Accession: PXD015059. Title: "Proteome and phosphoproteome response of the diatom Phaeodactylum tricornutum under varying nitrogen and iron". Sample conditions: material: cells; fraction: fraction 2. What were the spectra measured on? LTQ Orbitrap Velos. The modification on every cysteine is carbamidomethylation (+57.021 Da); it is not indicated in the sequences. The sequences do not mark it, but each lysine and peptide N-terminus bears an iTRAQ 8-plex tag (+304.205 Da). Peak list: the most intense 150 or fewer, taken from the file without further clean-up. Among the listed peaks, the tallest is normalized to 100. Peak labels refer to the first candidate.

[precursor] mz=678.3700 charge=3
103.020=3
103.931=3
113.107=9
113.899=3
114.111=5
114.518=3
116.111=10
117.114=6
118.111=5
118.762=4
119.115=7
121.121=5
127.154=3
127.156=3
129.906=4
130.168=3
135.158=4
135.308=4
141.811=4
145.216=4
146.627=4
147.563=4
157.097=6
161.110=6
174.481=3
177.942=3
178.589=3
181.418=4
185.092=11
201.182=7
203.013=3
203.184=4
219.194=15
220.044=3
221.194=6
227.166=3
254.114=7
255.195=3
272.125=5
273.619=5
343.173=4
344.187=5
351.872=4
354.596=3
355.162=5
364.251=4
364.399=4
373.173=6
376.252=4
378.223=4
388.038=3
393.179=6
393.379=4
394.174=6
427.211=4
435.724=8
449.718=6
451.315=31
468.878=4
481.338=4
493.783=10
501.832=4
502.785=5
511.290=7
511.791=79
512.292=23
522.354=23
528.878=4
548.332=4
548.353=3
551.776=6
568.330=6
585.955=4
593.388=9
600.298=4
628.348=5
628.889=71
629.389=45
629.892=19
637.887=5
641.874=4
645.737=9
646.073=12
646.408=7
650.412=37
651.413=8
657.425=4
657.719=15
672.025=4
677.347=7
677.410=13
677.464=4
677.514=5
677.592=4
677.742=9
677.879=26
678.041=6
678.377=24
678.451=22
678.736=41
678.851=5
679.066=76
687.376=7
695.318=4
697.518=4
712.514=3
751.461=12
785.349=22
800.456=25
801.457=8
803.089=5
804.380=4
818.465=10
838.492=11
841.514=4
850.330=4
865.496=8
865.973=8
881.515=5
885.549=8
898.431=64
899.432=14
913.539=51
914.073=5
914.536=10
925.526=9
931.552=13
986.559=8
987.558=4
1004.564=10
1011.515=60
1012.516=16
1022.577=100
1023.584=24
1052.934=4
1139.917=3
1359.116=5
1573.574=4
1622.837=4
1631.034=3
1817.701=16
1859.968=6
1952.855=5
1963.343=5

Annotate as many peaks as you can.
451.315,y1 +K
522.354,y2 +A
593.388,y3 +A
650.412,y4 +G
751.461,y5 +T
838.492,y6 +S
925.526,y7 +S
1022.577,y8 +P
511.791,y8^2+
568.330,y9^2+ +I
376.252,b1 +A
785.349,b5
898.431,b6 +I
1011.515,b7 +I
1004.564,y8-H2O
502.785,y8-H2O^2+
687.376,b5-H3PO4
800.456,b6-H3PO4
913.539,b7-H3PO4
157.097,internal-PS-CO
185.092,internal-PS
254.114,internal-PSS-H2O
272.125,internal-PSS
373.173,internal-PSST
113.107,tag reporter
114.111,tag reporter
116.111,tag reporter
117.114,tag reporter
118.111,tag reporter
119.115,tag reporter
121.121,tag reporter
512.292,y8^2+ isotope
651.413,y4 isotope
801.457,b6-H3PO4 isotope
899.432,b6 isotope
914.536,b7-H3PO4 isotope
1012.516,b7 isotope
1023.584,y8 isotope

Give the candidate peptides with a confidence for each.
AAS[Phospho]GNIIPSSTGAAK (secure)

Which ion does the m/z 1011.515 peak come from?
The identity of the m/z 1011.515 peak is b7: the first 7 residues (AASGNII), charge 1+.

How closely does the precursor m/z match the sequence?
The calculated m/z is 678.3678, so the error is +3.3 ppm.

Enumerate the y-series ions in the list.
y1, y2, y3, y4, y5, y6, y7, y8 and y9.

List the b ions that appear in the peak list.
b1, b5, b6 and b7.